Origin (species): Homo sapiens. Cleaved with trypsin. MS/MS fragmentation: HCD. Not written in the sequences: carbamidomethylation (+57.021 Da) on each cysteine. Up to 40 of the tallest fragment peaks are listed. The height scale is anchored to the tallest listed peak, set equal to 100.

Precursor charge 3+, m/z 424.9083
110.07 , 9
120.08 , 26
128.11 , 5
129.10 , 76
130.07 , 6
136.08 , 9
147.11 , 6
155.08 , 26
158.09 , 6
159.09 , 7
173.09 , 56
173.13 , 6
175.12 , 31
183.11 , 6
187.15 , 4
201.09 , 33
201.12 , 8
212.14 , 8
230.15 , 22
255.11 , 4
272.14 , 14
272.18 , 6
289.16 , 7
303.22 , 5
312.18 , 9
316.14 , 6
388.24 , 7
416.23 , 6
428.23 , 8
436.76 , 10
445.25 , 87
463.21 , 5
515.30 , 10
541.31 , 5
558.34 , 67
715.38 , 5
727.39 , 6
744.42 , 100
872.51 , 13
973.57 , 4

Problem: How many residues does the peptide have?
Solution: It contains 11 residues.

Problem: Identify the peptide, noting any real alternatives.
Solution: AEVTKWIGVNR (confident, 99%)

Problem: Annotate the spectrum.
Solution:
158.09 → y1-NH3
159.09 → Imm-W
173.09 → a2
173.13 → internal VT-CO
175.12 → y1
183.11 → internal VT-H2O
201.09 → b2
201.12 → internal VT
212.14 → internal TK-H2O
230.15 → internal TK
272.14 → y2-NH3
289.16 → y2
388.24 → y3
428.23 → y4-NH3
436.76 → y7++
445.25 → y4
515.30 → internal VTKW
541.31 → y5-NH3
558.34 → y5
715.38 → b6
727.39 → y6-NH3
744.42 → y6
872.51 → y7
973.57 → y8

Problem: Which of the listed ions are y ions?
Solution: y1, y2, y3, y4, y5, y6, y7 and y8.